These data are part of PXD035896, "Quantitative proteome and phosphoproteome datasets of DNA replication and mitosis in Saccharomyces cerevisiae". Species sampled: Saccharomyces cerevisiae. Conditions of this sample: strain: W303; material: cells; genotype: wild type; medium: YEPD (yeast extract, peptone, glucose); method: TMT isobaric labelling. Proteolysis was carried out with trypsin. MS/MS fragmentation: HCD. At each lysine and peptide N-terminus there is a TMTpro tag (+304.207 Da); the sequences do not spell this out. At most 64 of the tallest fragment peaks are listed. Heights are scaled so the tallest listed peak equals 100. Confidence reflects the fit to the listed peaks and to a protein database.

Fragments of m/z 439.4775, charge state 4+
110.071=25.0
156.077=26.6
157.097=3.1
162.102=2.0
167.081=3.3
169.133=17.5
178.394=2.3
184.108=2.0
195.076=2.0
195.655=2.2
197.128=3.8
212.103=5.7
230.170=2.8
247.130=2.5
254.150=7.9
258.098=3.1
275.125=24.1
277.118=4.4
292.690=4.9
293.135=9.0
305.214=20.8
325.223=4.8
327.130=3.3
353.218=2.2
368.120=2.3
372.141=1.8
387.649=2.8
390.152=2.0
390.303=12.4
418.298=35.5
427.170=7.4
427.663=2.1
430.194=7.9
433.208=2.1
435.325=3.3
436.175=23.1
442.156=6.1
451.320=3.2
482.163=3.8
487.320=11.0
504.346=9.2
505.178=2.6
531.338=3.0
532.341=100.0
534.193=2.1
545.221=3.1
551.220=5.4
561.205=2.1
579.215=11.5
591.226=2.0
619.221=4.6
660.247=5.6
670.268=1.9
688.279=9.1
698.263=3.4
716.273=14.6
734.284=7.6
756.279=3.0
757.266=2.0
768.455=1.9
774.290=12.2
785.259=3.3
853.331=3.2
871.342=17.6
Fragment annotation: 156.077 y1, 293.135 y2, 430.194 y3, 545.221 y4, 660.247 y5, 774.290 y6, 387.649 y6²⁺, 871.342 y7, 436.175 y7²⁺, 418.298 b1, 532.341 b2, 275.125 y2-H2O, 756.279 y6-H2O, 757.266 y6-NH3, 853.331 y7-H2O, 427.170 y7-H2O²⁺, 427.663 y7-NH3²⁺, 768.455 b5-NH3, 390.303 a1, 504.346 a2, 157.097 VG internal, 169.133 PV-CO internal, 184.108 NP-CO internal, 197.128 PV internal, 212.103 NP internal, 254.150 PVG internal, 327.130 PND internal, 353.218 PVGV internal, 368.120 DDH internal, 390.152 DHH internal, 442.156 PNDD internal, 482.163 NDDH internal, 505.178 DDHH internal, 579.215 PNDDH internal, 716.273 PNDDHH internal, 110.071 imm. H, 305.214 tag ion
Interpretation: LNPVGVPNDDHHH
Probability correct: 0.99
PTMs: only the fixed ones
Chemical formula: C70[13C]7H116N22[15N]2O23
Precursor error: -0.7 ppm
Cleavages seen: 9 of 12
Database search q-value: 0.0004
Species: Saccharomyces cerevisiae
Residues whose order the peaks leave open: P3-V6